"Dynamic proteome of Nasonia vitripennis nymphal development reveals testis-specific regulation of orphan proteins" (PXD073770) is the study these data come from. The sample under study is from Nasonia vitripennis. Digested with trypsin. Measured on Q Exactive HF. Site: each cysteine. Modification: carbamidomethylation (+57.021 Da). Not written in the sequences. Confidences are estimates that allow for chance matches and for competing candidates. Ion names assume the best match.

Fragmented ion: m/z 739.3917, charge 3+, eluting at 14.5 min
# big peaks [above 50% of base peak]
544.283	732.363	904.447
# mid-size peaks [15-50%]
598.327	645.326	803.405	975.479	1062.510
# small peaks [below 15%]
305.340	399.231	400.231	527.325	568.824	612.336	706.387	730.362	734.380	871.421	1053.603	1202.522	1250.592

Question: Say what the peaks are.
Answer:
- 544.28: y5
- 645.33: y6
- 732.36: y7
- 803.41: y8
- 904.45: y9
- 975.48: y10
- 1062.51: y11
- 1250.59: y13
- 399.23: b4
- 527.33: b5
- 1053.60: b11
- 568.82: b12-H2O^2
- 612.34: b13-H2O^2
- 734.38: b16-NH3^2

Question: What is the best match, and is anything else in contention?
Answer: KQAAKPVATASTSATASTPGQSR
Confidence: 99%
Alternatives: n/a

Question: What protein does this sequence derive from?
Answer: Uncharacterized protein (100677997, A0A7M7IVL4), residues 737 to 759.

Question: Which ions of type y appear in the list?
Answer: y5, y6, y7, y8, y9, y10, y11 and y13.

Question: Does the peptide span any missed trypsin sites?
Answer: 1, after K1.

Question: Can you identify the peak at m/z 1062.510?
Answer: It is y11 at m/z 1062.510: the last 11 residues (SATASTPGQSR), charge 1+.